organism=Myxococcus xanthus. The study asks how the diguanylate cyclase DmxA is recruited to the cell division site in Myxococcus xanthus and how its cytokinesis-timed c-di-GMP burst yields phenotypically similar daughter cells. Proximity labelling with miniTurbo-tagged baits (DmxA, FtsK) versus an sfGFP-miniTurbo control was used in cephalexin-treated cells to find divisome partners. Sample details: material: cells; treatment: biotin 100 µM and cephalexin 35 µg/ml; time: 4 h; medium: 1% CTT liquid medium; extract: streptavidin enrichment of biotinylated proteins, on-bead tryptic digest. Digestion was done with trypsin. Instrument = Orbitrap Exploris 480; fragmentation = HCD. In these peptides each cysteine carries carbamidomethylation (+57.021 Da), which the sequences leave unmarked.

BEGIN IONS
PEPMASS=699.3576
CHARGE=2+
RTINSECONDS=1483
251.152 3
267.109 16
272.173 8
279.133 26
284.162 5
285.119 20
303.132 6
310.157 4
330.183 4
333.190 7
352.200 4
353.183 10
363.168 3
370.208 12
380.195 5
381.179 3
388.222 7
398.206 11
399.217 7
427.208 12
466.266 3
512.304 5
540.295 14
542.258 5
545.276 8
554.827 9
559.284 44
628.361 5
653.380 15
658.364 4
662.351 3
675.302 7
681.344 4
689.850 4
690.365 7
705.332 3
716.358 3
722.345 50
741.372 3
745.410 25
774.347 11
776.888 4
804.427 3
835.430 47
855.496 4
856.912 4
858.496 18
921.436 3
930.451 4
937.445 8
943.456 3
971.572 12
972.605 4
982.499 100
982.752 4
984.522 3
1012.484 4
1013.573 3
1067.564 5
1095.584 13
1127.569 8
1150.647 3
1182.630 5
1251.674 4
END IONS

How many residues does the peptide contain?
The peptide is 13 residues long.

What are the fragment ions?
b4-18 285.119 | b4 303.132 | y3 333.190 | b5-18 398.206 | y5-17 542.258 | b6-18 545.276 | y5 559.284 | b7-18 658.364 | y6-17 705.332 | y6 722.345 | y7 835.430 | y8 982.499 | y9 1095.584 | y10 1182.630

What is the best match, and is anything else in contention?
GGTSIFLYPEGTR [0.99]
Probable second peptide in the scan: AAFHLIPSTEIAK/2 at m/z 699.39, with b4 427.208 | b5 540.295 | b6 653.380 | y7 745.410 | y8 858.496 | y9 971.572 | b12 1251.674